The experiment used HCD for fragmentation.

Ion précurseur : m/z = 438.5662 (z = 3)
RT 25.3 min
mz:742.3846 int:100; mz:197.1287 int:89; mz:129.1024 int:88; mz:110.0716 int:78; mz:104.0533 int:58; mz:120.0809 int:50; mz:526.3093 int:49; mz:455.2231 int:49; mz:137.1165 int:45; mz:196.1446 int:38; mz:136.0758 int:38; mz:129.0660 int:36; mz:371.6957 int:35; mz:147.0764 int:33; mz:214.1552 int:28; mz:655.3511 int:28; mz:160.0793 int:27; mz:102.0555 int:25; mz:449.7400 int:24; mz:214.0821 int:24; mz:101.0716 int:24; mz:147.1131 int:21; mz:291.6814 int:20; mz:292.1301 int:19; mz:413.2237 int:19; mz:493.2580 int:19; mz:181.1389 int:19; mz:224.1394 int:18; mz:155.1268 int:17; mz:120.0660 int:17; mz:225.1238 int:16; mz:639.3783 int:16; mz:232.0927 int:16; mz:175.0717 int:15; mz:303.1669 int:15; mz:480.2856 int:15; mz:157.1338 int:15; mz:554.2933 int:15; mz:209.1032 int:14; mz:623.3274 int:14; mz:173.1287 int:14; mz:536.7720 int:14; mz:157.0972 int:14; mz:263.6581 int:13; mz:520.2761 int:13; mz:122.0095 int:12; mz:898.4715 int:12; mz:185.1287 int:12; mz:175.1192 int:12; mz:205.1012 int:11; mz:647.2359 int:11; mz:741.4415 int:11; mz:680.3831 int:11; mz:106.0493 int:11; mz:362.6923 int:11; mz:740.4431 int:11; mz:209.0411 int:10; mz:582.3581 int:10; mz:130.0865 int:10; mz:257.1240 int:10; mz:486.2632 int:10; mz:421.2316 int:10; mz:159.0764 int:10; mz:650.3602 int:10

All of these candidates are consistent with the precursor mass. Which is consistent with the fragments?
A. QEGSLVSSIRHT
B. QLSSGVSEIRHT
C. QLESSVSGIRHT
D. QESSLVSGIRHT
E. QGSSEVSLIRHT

Select B (QLSSGVSEIRHT). Matching the b and y ions to the spectrum gives 6 for A, 14 for B, 7 for C, 6 for D and 6 for E.

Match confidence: secure, 99%
Marked peaks: a1 = 101.07 | y1-H2O = 102.06 | imm(H) = 110.07 | y1 = 120.07 | y2++ = 129.07 | GV-CO internal = 129.10 | SS-CO internal = 147.08 | GV internal = 157.10 | SS internal = 175.07 | SSG-H2O internal = 214.08 | a2 = 214.16 | b2-H2O = 224.14 | b2-NH3 = 225.12 | SSG internal = 232.09 | y2 = 257.12 | y4++ = 263.66 | y6-H2O++ = 362.69 | y6++ = 371.70 | y3 = 413.22 | y7++ = 421.23 | y8++ = 449.74 | b5-H2O = 455.22 | SEIR internal = 486.26 | y9++ = 493.26 | b10-H2O++ = 520.28 | y4 = 526.31 | y10++ = 536.77 | b6-H2O = 554.29 | y5 = 655.35 | y6 = 742.38 | y8 = 898.47